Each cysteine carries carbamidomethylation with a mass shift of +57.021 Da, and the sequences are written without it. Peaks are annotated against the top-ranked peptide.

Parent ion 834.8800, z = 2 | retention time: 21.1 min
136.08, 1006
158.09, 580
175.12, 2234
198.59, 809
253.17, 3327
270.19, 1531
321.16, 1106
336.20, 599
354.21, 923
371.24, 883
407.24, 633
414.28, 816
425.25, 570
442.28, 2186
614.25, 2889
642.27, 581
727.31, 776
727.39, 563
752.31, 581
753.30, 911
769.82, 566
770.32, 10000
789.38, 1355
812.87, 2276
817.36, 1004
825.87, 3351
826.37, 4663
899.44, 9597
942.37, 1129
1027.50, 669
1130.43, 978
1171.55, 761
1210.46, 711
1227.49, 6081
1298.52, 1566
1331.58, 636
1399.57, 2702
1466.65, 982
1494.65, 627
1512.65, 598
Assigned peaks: {"y6+": 770.32, "b9+": 899.44, "y11+": 1227.49, "prec-NH3++": 826.37, "prec-H2O++": 825.87, "b2-NH3+": 253.17, "y11++": 614.25, "y13+": 1399.57, "y1+": 175.12, "b4+": 442.28, "y12+": 1298.52, "b2+": 270.19, "y8+": 942.37, "y2-NH3+": 321.16, "Y immonium": 136.08, "a14+": 1466.65, "y10+": 1130.43, "b3-NH3+": 354.21, "y6-NH3+": 753.30, "b3+": 371.24, "a4+": 414.28, "b12+": 1171.55, "y11-NH3+": 1210.46, "b10+": 1027.50, "b13+": 1331.58, "b14+": 1494.65, "y5+": 642.27, "y6-H2O+": 752.31, "y1-NH3+": 158.09, "b4-NH3+": 425.25, "y14-NH3++": 769.82, "b7+": 727.39}
Leading candidate: LRTAPGMGDQSGCYR
Est. probability: 99%
Formula: C67H109N23O23S2 | Matched intensity: 89% | Bond coverage: 10 of 14 | Neutral mass: 1667.745 Da | Stretches of unproven order: L1-R2, G6-M7, G8-D9, S11-G12

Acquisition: Sample source (organism): Homo sapiens. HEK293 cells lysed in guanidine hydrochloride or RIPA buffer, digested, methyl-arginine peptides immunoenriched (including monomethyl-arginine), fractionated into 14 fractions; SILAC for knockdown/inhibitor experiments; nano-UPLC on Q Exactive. Experimental condition: strain: HEK293; material: cells; extract: total proteome; method: SILAC labelling; fraction: 03. The proteins had been digested by trypsin. Fragmentation mode: HCD.